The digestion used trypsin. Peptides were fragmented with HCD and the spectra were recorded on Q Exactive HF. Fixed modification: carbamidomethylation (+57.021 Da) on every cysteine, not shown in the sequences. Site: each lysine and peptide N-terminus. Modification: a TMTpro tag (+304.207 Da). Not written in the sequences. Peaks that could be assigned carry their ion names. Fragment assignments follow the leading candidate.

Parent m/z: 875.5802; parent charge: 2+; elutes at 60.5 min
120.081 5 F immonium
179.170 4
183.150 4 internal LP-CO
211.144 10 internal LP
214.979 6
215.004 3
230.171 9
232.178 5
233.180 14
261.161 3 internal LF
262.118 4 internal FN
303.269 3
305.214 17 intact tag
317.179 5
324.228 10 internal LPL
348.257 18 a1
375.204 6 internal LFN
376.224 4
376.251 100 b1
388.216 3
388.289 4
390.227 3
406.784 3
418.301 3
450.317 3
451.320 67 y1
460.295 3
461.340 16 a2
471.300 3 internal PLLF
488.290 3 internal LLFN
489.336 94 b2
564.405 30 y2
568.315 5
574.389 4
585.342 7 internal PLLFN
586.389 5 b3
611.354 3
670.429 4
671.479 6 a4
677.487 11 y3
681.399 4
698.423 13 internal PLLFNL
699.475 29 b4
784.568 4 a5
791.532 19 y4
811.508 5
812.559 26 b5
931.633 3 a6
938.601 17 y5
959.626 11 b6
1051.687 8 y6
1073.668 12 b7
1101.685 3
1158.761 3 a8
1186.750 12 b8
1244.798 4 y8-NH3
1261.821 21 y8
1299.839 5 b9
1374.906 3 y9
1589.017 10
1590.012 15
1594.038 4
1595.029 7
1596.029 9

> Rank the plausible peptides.
ALPLLFNLIK [0.99]

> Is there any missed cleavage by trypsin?
There are none.